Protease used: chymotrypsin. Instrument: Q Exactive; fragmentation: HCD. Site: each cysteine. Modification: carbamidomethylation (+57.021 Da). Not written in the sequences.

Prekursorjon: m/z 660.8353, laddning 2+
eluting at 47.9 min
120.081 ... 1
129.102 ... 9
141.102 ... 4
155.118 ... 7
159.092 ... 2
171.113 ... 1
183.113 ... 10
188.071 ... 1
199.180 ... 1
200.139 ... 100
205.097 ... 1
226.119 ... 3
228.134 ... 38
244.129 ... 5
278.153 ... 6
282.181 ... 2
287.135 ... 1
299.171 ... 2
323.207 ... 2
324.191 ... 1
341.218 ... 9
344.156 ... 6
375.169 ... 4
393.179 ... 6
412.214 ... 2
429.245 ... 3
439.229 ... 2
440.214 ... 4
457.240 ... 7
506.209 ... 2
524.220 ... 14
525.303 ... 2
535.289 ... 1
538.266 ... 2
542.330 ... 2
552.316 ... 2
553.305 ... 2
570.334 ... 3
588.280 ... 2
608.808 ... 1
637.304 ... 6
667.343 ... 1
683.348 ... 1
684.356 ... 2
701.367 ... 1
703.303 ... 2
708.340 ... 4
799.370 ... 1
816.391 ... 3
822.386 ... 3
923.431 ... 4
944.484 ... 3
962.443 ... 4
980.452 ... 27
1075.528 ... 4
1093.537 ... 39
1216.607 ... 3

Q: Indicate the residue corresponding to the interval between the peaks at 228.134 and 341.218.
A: The gap is 113.084, which matches leucine or isoleucine (L/I), residue mass 113.084.

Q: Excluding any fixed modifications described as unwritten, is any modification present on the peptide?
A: No modifications to list.

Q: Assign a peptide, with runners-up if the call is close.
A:
  NILGTNAIMDKM: 99%

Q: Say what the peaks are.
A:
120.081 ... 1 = unassigned
129.102 ... 9 = unassigned
141.102 ... 4 = unassigned
155.118 ... 7 = unassigned
159.092 ... 2 = unassigned
171.113 ... 1 = int. LG
183.113 ... 10 = unassigned
188.071 ... 1 = unassigned
199.180 ... 1 = unassigned
200.139 ... 100 = a2
205.097 ... 1 = unassigned
226.119 ... 3 = unassigned
228.134 ... 38 = b2
244.129 ... 5 = int. DK
278.153 ... 6 = y2
282.181 ... 2 = unassigned
287.135 ... 1 = int. TNA
299.171 ... 2 = int. NAI
323.207 ... 2 = b3-H2O
324.191 ... 1 = b3-NH3
341.218 ... 9 = b3
344.156 ... 6 = int. GTNA
375.169 ... 4 = y3-H2O
393.179 ... 6 = y3
412.214 ... 2 = unassigned
429.245 ... 3 = unassigned
439.229 ... 2 = unassigned
440.214 ... 4 = unassigned
457.240 ... 7 = unassigned
506.209 ... 2 = y4-H2O
524.220 ... 14 = y4
525.303 ... 2 = unassigned
535.289 ... 1 = unassigned
538.266 ... 2 = y10-H2O^2
542.330 ... 2 = unassigned
552.316 ... 2 = unassigned
553.305 ... 2 = unassigned
570.334 ... 3 = unassigned
588.280 ... 2 = unassigned
608.808 ... 1 = unassigned
637.304 ... 6 = y5
667.343 ... 1 = b7-NH3
683.348 ... 1 = unassigned
684.356 ... 2 = unassigned
701.367 ... 1 = unassigned
703.303 ... 2 = unassigned
708.340 ... 4 = y6
799.370 ... 1 = unassigned
816.391 ... 3 = unassigned
822.386 ... 3 = y7
923.431 ... 4 = y8
944.484 ... 3 = unassigned
962.443 ... 4 = y9-H2O
980.452 ... 27 = y9
1075.528 ... 4 = y10-H2O
1093.537 ... 39 = y10
1216.607 ... 3 = unassigned

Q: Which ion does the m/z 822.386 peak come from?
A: The peak at m/z 822.386 is the ion y7, which here means the last 7 residues (NAIMDKM), charge 1+.